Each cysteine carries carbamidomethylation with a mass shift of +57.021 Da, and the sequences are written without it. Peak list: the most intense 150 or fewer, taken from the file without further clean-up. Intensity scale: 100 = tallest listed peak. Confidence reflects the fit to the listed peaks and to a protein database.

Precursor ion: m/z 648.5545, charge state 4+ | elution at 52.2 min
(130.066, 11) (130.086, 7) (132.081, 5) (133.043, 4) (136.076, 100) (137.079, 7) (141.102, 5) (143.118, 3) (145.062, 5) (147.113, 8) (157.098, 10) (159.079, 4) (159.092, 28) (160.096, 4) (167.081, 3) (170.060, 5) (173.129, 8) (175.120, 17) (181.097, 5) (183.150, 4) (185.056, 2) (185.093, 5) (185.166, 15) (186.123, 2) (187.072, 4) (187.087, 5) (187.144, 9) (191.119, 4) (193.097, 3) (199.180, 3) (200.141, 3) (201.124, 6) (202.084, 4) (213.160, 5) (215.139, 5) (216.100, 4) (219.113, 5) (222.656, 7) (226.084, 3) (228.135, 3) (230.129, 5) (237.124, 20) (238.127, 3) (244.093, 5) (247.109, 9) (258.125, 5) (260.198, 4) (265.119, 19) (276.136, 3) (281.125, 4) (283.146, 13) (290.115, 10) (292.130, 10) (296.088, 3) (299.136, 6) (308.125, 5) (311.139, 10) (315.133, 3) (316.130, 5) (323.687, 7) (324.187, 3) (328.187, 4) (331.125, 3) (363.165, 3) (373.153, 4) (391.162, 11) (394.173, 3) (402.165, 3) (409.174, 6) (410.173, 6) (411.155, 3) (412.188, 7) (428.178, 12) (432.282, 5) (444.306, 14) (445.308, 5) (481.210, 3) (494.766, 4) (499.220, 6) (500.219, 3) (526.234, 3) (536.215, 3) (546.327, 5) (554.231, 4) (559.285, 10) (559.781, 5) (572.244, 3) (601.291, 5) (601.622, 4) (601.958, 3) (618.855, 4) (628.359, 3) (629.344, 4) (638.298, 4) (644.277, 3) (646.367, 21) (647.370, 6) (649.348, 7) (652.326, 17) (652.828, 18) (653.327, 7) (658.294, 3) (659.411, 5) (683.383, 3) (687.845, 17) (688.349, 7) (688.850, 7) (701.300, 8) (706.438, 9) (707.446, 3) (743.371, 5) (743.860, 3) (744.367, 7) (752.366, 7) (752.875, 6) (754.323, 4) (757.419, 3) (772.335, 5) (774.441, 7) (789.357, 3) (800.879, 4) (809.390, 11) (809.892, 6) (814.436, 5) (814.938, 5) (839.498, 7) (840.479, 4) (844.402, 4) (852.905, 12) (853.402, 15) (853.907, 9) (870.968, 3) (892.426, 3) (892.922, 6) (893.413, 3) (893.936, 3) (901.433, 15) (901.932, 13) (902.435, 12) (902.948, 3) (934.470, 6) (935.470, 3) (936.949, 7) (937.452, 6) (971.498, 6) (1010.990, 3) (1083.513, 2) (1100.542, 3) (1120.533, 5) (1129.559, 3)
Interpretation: GSYTYFAPSNEAWENLDSDIRR - 99%
PTMs: none
Formula: C114H163N31O39
Error: +6.3 ppm
Matched intensity: 69%
Cleavages seen: 15 of 21
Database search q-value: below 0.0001
Protein: Periostin (Postn, Q62009)
Protein's organism: Mus musculus
Measured neutral mass: 2590.189 Da
Annotation:
136.076  imm. Y
137.079  imm. Y isotope
145.062  b2
157.098  int(PS-CO)
159.092  imm. W
160.096  imm. W isotope
167.081  int(PS-H2O)
175.120  y1
185.093  int(PS)
191.119  int(FA-CO)
200.141  int(NL-CO)
202.084  int(SN)
216.100  int(NE-CO)
219.113  int(FA)
222.656  y3^2
226.084  int(NE-H2O)
228.135  int(NL)
230.129  int(AW-CO)
237.124  int(YT-CO)
238.127  int(YT-CO) isotope
244.093  int(NE)
247.109  int(YT-H2O)
258.125  int(AW)
265.119  int(YT)
281.125  int(PSN-H2O)
283.146  int(YF-CO)
290.115  b3-H2O
299.136  int(PSN)
308.125  b3
311.139  int(YF)
315.133  int(NEA)
316.130  int(WE)
323.687  y5^2
324.187  y5^2 isotope
331.125  int(SNE)
391.162  b4-H2O
402.165  int(SNEA)
409.174  b4
412.188  int(TYF)
428.178  int(PSNE)
444.306  y3
445.308  y3 isotope
494.766  y8^2
499.220  int(PSNEA)
500.219  int(PSNEA) isotope
554.231  b5-H2O
559.285  y9^2
601.291  y15^3
601.622  y15^3 isotope
601.958  y15^3 2nd isotope
628.359  y5-H2O
629.344  y5-NH3
646.367  y5
647.370  y5 isotope
652.326  y10^2
652.828  y10^2 isotope
653.327  y10^2 2nd isotope
687.845  y11^2
688.349  y11^2 isotope
688.850  y11^2 2nd isotope
701.300  b6-H2O
743.860  y12-NH3^2
744.367  y6-NH3
752.366  y12^2
772.335  b7-H2O
800.879  y13-NH3^2
809.390  y13^2
809.892  y13^2 isotope
852.905  y14^2
853.402  y14^2 isotope
853.907  y14^2 2nd isotope
892.426  y15-H2O^2
892.922  y15-NH3^2
901.433  y15^2
901.932  y15^2 isotope
902.435  y15^2 2nd isotope
936.949  y16^2
937.452  y16^2 isotope
971.498  y8-NH3
1083.513  y18-NH3^2
1100.542  y9-NH3
Probable co-eluting peptide: YQFQAWGECDLNTALK/3 at m/z 648.64, with y1 147.113, y2 260.198, b2 292.130, y4 432.282, y5 546.327, b5 638.298, y6 659.411, y7 774.441, y8 934.470, y10 1120.533

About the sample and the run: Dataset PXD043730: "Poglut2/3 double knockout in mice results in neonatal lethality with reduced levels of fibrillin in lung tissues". The analysed material came from Mus musculus. Protease for the digest: trypsin. Precursors were fragmented using HCD; instrument: Q Exactive.